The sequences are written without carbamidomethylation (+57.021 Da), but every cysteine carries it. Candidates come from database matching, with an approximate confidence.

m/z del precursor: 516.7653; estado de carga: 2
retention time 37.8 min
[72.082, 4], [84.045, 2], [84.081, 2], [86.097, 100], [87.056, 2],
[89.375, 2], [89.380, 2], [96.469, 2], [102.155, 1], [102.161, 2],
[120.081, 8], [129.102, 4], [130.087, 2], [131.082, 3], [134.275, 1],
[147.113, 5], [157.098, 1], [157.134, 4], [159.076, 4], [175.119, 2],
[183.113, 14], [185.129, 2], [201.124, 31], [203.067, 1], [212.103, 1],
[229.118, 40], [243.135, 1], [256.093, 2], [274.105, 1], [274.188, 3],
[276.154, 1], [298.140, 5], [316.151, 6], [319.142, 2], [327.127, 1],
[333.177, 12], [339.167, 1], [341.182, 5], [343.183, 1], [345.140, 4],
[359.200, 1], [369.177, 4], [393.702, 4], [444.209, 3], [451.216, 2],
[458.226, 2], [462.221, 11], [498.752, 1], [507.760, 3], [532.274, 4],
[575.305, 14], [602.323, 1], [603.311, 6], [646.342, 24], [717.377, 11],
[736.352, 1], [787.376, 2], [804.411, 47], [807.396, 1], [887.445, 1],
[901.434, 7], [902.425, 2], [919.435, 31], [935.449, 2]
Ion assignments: 147.113 y1 +K | 276.154 y2 +E | 333.177 y3 +G | 462.221 y4 +E | 575.305 y5 +I | 646.342 y6 +A | 717.377 y7 +A | 804.411 y8 +S | 919.435 y9 +D | 229.118 b2 +LD | 316.151 b3 +S | 458.226 b5 +AA | 129.102 y1-H2O | 130.087 y1-NH3 | 444.209 y4-H2O | 393.702 y8-H2O++ | 901.434 y9-H2O | 451.216 y9-H2O++ | 298.140 b3-H2O | 369.177 b4-H2O | 201.124 a2 | 507.760 prec-H2O++ | 131.082 int(SA-CO) | 157.134 int(AI-CO) | 159.076 int(SA) | 185.129 int(AI) | 203.067 int(DS) | 243.135 int(IE) | 256.093 int(DSA-H2O) | 274.105 int(DSA) | 345.140 int(DSAA) | 84.045 immonium E-H2O | 84.081 immonium K-NH3 | 86.097 immonium L/I
First choice: LDSAAIEGEK - confident
Calculated monoisotopic mass: 1031.5135 Da | Precursor mass error: +2.5 ppm | Protein match: Ucr-1 (WBGene00111182, A0A2A6CQV5) | Location: 126-135 | Specificity: one end was not made by the enzyme | Order not fixed by the main ion series: none

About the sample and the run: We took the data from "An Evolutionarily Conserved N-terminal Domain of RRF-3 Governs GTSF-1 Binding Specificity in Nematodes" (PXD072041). Species listed for the study: Caenorhabditis briggsae and Pristionchus pacificus. Sample details: material: whole animals (gravid adults); genotype: wild type; treatment: IgG control (rabbit IgG); time: adult; extract: immunoprecipitation. The peptides come from proteins digested with trypsin. The fragmentation method was HCD, and the measurements were made on Q Exactive Plus.